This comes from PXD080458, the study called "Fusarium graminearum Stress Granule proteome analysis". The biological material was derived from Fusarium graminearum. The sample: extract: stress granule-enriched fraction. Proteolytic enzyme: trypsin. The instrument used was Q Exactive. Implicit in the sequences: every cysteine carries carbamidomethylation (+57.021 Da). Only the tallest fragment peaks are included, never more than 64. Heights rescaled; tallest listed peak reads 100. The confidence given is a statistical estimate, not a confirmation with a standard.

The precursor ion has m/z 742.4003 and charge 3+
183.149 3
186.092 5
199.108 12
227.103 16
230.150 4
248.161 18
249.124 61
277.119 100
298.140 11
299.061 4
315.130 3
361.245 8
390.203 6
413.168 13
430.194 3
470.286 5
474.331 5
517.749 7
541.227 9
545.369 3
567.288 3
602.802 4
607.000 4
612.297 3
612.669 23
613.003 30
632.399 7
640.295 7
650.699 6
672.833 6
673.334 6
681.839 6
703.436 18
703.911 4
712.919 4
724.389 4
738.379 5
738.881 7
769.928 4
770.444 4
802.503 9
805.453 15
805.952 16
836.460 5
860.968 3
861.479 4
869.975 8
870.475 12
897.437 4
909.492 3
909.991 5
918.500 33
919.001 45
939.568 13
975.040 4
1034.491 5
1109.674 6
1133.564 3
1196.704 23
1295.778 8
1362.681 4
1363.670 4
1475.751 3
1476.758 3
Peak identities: internal-PE-CO (199.108), internal-PE (227.103), y2-H2O (230.150), y2 (248.161), a2 (249.124), b2 (277.119), internal-PEA (298.140), internal-ADQ (315.130), y3 (361.245), b3 (390.203), internal-PEAD (413.168), internal-DQVS (430.194), y9^2+ (470.286), y4 (474.331), internal-PEADQ (541.227), y5 (545.369), y18^3+ (612.669), y18^3+ 13C (613.003), y6 (632.399), internal-PEADQV (640.295), y7 (703.436), y14-NH3^2+ (703.911), y15^2+ (769.928), y8 (802.503), y16^2+ (805.453), y16^2+ 13C (805.952), y17-H2O^2+ (860.968), y17^2+ (869.975), y17^2+ 13C (870.475), y18-H2O^2+ (909.492), y18-NH3^2+ (909.991), y18^2+ (918.500), y18^2+ 13C (919.001), y9 (939.568), y19^2+ (975.040), y11 (1109.674), y12 (1196.704), y13 (1295.778)
Peptide call: FELPEADQVSGLHVASALLTK
Certainty: 99%
Could also be: -
Theoretical neutral mass: 2224.1739 Da
Matched intensity: 83%
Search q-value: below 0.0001
From protein: NADH-cytochrome b5 reductase (FUG_LOCUS257972, A0A2H3FT63)
Position in protein: 102-122
Residues whose order the peaks leave open: F1-E2, D7-Q8, G11-L12, T20-K21